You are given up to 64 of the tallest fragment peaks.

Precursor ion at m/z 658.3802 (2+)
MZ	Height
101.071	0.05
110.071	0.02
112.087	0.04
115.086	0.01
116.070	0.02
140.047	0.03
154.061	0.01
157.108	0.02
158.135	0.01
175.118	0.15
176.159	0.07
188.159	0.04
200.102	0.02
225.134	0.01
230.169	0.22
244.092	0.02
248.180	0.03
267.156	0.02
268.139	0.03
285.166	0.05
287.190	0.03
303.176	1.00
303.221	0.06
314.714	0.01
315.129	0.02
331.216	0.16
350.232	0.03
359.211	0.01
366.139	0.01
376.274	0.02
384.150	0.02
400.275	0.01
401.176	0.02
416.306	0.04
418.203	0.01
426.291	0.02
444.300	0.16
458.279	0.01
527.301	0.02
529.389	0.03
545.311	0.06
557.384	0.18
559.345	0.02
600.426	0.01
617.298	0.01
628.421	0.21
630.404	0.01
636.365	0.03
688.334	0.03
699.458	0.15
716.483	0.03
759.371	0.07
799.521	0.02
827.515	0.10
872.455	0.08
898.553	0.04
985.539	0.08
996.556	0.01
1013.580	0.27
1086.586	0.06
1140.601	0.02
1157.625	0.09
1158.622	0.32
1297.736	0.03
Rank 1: [TMT6plex]-TLLAAQADQR
Confidence: 0.99
Mods: a TMT 6/10/11-plex tag on the N-terminus
Calculated mass: 1314.7459 Da
Mass error: -0.0 ppm
Intensity explained: 75%
Measured neutral mass: 1314.746 Da
Residues the ladder does not order: none
Assignments: y1 at 175.118, y2 at 303.176, y3 at 418.203, y5 at 617.298, y6 at 688.334, y7 at 759.371, y8 at 872.455, y9 at 985.539, b1 at 331.216, b2 at 444.300, b3 at 557.384, b4 at 628.421, b5 at 699.458, b6 at 827.515, b7 at 898.553, b8 at 1013.580, y1-H2O at 157.108, y2-H2O at 285.166, y3-NH3 at 401.176, b2-H2O at 426.291, b8-NH3 at 996.556, a1 at 303.221, a2 at 416.306, a3 at 529.389, a4 at 600.426, a6 at 799.521, int. AQ at 200.102, int. DQ at 244.092, int. QAD at 315.129, Q immonium at 101.071, R-NH3 immonium at 112.087, whole tag at 230.169

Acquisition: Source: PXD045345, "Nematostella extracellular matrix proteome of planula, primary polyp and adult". Material from Nematostella vectensis was analysed. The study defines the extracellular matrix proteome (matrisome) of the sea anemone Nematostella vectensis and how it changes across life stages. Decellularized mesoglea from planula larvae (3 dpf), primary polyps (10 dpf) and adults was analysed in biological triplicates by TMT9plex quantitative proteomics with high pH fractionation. Experimental condition: material: decellularized mesoglea (extracellular matrix). Proteolytic enzyme: trypsin. The data come from Q Exactive.